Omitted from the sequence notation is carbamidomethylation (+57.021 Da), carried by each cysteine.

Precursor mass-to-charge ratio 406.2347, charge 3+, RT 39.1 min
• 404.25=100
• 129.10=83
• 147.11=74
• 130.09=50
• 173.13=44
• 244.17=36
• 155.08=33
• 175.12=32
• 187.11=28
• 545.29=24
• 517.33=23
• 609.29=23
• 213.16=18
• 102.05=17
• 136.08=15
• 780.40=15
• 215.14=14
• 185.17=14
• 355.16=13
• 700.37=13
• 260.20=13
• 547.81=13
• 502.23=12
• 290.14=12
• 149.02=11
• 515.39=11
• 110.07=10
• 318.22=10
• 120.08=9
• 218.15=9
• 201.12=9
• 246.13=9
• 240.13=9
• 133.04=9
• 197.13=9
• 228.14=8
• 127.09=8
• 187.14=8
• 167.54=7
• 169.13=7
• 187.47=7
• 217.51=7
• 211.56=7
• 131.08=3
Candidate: KKADQEISGLK [very strong]
Modified residues: none
Mass error: -0.0 ppm
Share of listed intensity explained: 48%
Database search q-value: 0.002
Order not shown by the fragments: A3-E6, S8-G9
What each peak is:
ion	m/z
imm. E	102.05
b2++	129.10
y1-NH3+	130.09
y1+	147.11
internal IS-CO	173.13
internal IS	201.12
y2+	260.20
y4+	404.25
y5+	517.33
b6+	700.37

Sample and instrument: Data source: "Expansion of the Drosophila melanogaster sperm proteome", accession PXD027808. Origin (species): Drosophila melanogaster. Protein digestion was performed with trypsin. The spectra were recorded on Q Exactive.